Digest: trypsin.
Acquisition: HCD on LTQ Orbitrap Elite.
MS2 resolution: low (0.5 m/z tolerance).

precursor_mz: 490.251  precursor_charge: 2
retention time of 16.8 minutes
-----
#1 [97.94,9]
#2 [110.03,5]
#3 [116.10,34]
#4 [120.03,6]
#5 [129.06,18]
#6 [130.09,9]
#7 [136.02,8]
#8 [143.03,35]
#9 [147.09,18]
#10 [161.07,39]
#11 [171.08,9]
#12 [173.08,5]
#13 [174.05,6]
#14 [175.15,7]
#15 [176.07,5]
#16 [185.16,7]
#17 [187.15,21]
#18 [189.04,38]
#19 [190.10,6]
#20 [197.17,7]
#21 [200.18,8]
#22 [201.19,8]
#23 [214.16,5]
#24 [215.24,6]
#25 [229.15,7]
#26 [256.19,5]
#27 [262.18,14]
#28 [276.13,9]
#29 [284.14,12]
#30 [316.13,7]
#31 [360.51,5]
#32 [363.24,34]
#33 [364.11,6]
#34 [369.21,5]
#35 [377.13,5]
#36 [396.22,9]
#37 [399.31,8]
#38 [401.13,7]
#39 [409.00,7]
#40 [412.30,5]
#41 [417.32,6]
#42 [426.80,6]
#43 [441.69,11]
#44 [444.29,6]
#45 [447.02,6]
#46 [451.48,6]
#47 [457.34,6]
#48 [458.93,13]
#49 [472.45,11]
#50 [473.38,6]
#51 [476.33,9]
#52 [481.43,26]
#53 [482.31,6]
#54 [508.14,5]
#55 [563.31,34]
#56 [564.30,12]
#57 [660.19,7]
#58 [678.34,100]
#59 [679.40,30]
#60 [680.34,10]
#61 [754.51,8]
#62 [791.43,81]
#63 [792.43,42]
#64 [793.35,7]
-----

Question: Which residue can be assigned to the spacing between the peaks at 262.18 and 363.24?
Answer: The interval measures 101.06 and matches threonine (T), residue mass 101.05.

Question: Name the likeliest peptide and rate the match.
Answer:
* STIDSITDK - 99%

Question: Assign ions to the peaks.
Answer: 678.34: y6; 791.43: y7; 792.43: y7 13C; 161.07: a2; 189.04: b2; 563.31: y5; 363.24: y3; 679.40: y6 13C; 481.43: precursor-H2O++; 147.09: y1; 129.06: y1-H2O; 262.18: y2; 564.30: y5 13C; 284.14: b3-H2O; 171.08: b2-H2O; 396.22: y7++; 476.33: y4; 364.11: y3 13C; 417.32: b4